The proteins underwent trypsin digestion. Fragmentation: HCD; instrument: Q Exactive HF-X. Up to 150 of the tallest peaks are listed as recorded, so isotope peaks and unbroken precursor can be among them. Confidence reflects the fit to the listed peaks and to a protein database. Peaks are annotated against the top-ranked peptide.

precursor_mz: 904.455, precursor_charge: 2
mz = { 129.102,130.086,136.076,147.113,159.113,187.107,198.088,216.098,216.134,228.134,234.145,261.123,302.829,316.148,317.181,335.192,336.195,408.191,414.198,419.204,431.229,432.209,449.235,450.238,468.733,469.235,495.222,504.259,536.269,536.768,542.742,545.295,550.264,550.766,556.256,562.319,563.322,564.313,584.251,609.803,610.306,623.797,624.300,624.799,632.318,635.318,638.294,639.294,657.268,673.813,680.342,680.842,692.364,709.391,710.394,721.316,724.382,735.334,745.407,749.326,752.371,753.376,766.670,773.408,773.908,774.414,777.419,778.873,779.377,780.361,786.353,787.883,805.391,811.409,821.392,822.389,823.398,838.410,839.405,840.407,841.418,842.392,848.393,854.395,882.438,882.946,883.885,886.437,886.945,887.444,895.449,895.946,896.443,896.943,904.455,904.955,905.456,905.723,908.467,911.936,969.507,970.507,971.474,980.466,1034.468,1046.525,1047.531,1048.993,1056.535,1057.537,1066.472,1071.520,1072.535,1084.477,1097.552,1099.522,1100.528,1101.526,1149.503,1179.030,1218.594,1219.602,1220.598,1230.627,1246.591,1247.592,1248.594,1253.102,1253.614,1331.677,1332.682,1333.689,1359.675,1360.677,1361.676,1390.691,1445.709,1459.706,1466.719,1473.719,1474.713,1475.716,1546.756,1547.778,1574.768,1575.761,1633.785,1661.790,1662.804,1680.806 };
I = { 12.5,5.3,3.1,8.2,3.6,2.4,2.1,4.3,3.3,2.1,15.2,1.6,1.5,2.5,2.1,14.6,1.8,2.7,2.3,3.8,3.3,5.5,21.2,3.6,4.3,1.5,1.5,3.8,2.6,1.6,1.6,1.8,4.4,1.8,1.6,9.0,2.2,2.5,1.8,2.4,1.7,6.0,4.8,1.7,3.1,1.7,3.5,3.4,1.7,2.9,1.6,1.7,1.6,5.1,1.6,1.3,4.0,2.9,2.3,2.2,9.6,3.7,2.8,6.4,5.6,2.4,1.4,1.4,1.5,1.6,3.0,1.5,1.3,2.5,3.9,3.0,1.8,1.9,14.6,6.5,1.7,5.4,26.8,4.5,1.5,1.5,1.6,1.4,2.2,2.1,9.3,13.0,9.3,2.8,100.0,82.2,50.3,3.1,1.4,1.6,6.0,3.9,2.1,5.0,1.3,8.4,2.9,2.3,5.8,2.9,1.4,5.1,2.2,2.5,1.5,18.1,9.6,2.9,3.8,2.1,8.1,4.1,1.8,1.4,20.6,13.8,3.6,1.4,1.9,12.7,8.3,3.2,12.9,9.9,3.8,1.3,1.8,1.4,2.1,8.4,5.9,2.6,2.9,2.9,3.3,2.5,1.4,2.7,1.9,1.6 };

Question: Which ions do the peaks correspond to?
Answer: 147.113 (y1); 234.145 (y2); 335.192 (y3); 449.235 (y4); 562.319 (y5); 709.391 (y6); 969.507 (y8); 1056.535 (y9); 773.408 (y13^2+); 419.204 (b3); 752.371 (b6); 839.405 (b7); 468.733 (b8^2+); 1099.522 (b9); 550.264 (b9^2+); 1246.591 (b10); 623.797 (b10^2+); 1359.675 (b11); 680.342 (b11^2+); 1473.719 (b12); 1574.768 (b13); 787.883 (b13^2+); 1661.790 (b14); 129.102 (y1-18); 130.086 (y1-17); 216.134 (y2-18); 317.181 (y3-18); 431.229 (y4-18); 432.209 (y4-17); 545.295 (y5-17); 692.364 (y6-17); 821.392 (b7-18); 778.873 (b13-18^2+); 779.377 (b13-17^2+); 724.382 (a6); 811.409 (a7); 1071.520 (a9); 1218.594 (a10); 1331.677 (a11); 895.449 (precursor-18^2+); 895.946 (precursor-17^2+); 904.455 (precursor^2+); 198.088 (internal-NT-18); 216.098 (internal-NT); 228.134 (internal-IN); 261.123 (internal-PY); 408.191 (internal-PYF); 495.222 (internal-SPYF); 635.318 (internal-PYFIN); 136.076 (imm. Y); 336.195 (y3 isotope); 450.238 (y4 isotope); 469.235 (b8^2+ isotope); 550.766 (b9^2+ isotope); 563.322 (y5 isotope); 624.300 (b10^2+ isotope); 624.799 (b10^2+ 2nd isotope); 680.842 (b11^2+ isotope); 710.394 (y6 isotope); 753.376 (b6 isotope); 773.908 (y13^2+ isotope); 774.414 (y13^2+ 2nd isotope); 822.389 (b7-18 isotope); 823.398 (b7-18 2nd isotope); 840.407 (b7 isotope); 896.443 (precursor-17^2+ isotope); 896.943 (precursor-17^2+ 2nd isotope); 904.955 (precursor^2+ isotope); 905.456 (precursor^2+ 2nd isotope); 970.507 (y8 isotope); 1057.537 (y9 isotope); 1100.528 (b9 isotope); 1101.526 (b9 2nd isotope); 1219.602 (a10 isotope); 1220.598 (a10 2nd isotope); 1247.592 (b10 isotope); 1248.594 (b10 2nd isotope); 1332.682 (a11 isotope); 1333.689 (a11 2nd isotope); 1360.677 (b11 isotope); 1361.676 (b11 2nd isotope); 1474.713 (b12 isotope); 1475.716 (b12 2nd isotope); 1575.761 (b13 isotope); 1662.804 (b14 isotope)

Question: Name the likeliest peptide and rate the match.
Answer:
* FDRGYISPYFINTSK: 99%